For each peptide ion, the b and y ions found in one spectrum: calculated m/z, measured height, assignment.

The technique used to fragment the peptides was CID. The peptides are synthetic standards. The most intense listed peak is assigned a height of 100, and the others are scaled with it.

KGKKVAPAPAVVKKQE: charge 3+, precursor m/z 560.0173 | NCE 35
186.1237 2 b2+
276.1190 3 y2+
314.2187 4 b3+
316.1923 2 y5++
355.2396 3 b7++
365.7265 6 y6++
390.7581 22 b8++
401.2451 3 y7++
404.2140 8 y3+
439.2845 8 b9++
442.3136 4 b4+
449.7715 100 y8++
474.8031 26 b10++
485.2900 11 y9++
524.3373 45 b11++
532.3090 19 y4+
533.8164 24 y10++
541.3820 21 b5+
569.3350 4 y11++
573.8715 14 b12++
612.4191 15 b6+
618.8691 15 y12++
631.3774 26 y5+
637.9190 13 b13++
682.9166 39 y13++
701.9665 24 b14++
709.4719 17 b7+
730.4457 20 y6+
746.9641 10 y14++
765.9958 6 b15++
775.4749 41 y15++
780.5090 50 b8+
801.4828 11 y7+
898.5356 22 y8+
948.5989 3 b10+
969.5728 2 y9+
1047.6674 2 b11+
1066.6255 2 y10+
1146.7357 2 b12+

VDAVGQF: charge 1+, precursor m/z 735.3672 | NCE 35
215.1026 2 b2+
286.1397 10 b3+
294.1448 7 y2+
351.1663 11 y3+
385.2082 14 b4+
442.2296 3 b5+
450.2347 11 y4+
521.2719 17 y5+
570.2882 100 b6+
636.2988 8 y6+

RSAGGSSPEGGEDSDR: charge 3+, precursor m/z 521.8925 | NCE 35
290.1459 2 y2+
302.1459 4 b7++
311.1274 2 y5++
339.6381 3 y6++
350.6723 3 b8++
368.1488 14 y7++
377.1779 6 y3+
415.1936 24 b9++
429.2205 2 b5+
443.7043 36 b10++
472.2150 34 b11++
481.1965 100 y9++
492.2049 25 y4+
516.2525 20 b6+
536.7363 16 b12++
568.2285 1 y11++
594.2498 7 b13++
596.7393 2 y12++
603.2845 68 b7+
621.2474 8 y5+
637.7658 4 b14++
660.7686 2 y14++
678.2689 18 y6+
695.2793 5 b15++
704.2845 2 y15++
735.2904 26 y7+
829.3799 11 b9+
864.3330 3 y8+
886.4013 2 b10+
943.4228 2 b11+
961.3857 9 y9+

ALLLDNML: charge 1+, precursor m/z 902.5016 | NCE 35
298.2125 3 b3+
411.2966 4 b4+
492.2122 3 y4+
526.3235 11 b5+
605.2963 16 y5+
640.3665 16 b6+
718.3804 18 y6+
771.4069 100 b7+

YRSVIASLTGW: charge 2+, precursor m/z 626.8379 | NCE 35
205.0972 28 y1+
262.1186 37 y2+
320.1717 5 b2+
363.1663 35 y3+
389.2163 2 b7++
407.2037 2 b3+
445.7584 3 b8++
476.2504 22 y4+
496.2822 40 b9++
506.2722 25 b4+
524.7929 25 b10++
563.2824 43 y5+
619.3562 27 b5+
634.3195 13 y6+
690.3933 58 b6+
747.4036 18 y7+
777.4254 30 b7+
846.4720 5 y8+
890.5094 78 b8+
933.5040 5 y9+
991.5571 100 b9+
1048.5786 67 b10+
1089.6051 5 y10+

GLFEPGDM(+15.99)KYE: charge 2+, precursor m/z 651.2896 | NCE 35
311.1237 4 y2+
318.1812 12 b3+
351.1442 5 y5++
379.6549 5 y6++
428.1813 12 y7++
439.2187 4 y3+
447.2238 25 b4+
492.7026 2 y8++
544.2766 1 b5+
566.2368 18 y9++
577.7630 18 b10++
586.2542 8 y4+
622.7788 5 y10++
701.2811 1 y5+
716.3250 2 b7+
758.3026 2 y6+
855.3553 100 y7+
863.3604 2 b8+
984.3979 12 y8+
991.4553 6 b9+
1131.4663 2 y9+
1154.5187 5 b10+

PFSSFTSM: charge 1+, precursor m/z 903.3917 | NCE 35
332.1605 25 b3+
338.1380 5 y3+
419.1925 20 b4+
485.2065 11 y4+
566.2609 46 b5+
572.2385 8 y5+
659.2705 11 y6+
667.3086 61 b6+
754.3406 100 b7+
806.3389 11 y7+

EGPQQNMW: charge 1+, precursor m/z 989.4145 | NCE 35
412.1827 7 b4+
540.2413 14 b5+
578.2391 14 y4+
654.2842 14 b6+
785.3246 72 b7+
803.3505 100 y6+
860.3719 7 y7+

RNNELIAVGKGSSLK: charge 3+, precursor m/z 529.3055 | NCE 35
257.6221 3 b4++
260.1969 2 y2+
310.1923 3 y6++
314.1641 7 b5++
338.7030 15 y7++
347.2289 2 y3+
370.7061 17 b6++
385.1942 4 b3+
388.2372 28 y8++
406.2247 19 b7++
423.7558 37 y9++
434.2609 4 y4+
455.7589 4 b8++
480.2979 18 y10++
484.2696 2 b9++
491.2824 37 y5+
514.2368 39 b4+
536.8398 4 y11++
548.3171 2 b10++
576.8278 3 b11++
601.3611 5 y12++
619.3774 17 y6+
620.3439 7 b12++
627.3209 87 b5+
658.3826 9 y13++
663.8599 2 b13++
676.3988 100 y7+
715.4041 3 y14++
720.4019 2 b14++
740.4050 58 b6+
775.4672 39 y8+
811.4421 63 b7+
846.5043 46 y9+
910.5105 40 b8+
959.5884 8 y10+
967.5320 8 b9+

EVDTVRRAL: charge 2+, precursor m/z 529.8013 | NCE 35
229.1183 1 b2+
307.7085 2 y5++
358.2323 100 y6++
359.2401 8 y3+
415.7458 9 y7++
428.7354 1 b7++
464.2540 1 b8++
465.2800 49 y8++
515.3412 3 y4+
700.3624 3 b6+
715.4573 1 y6+
830.4843 3 y7+
856.4636 4 b7+

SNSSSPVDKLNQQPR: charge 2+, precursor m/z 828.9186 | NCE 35
272.1717 17 y2+
289.1143 2 b3+
400.2303 23 y3+
442.2591 4 y7++
463.1783 4 b5+
499.7725 5 y8++
528.2889 15 y4+
549.3067 5 y9++
560.2311 2 b6+
597.8331 54 y10++
629.3071 3 b12++
641.3491 24 y11++
642.3318 68 y5+
659.2995 3 b7+
684.8651 14 y12++
693.3364 3 b13++
728.3812 36 y13++
755.4158 61 y6+
774.3264 25 b8+
785.4026 25 y14++
883.5108 100 y7+
902.4214 5 b9+
998.5378 48 y8+
1015.5055 25 b10+
1097.6062 15 y9+
1129.5483 5 b11+
1194.6589 87 y10+
1257.6069 7 b12+
1281.6909 17 y11+
1368.7230 10 y12+
1385.6655 11 b13+
1455.7550 2 y13+
1482.7183 1 b14+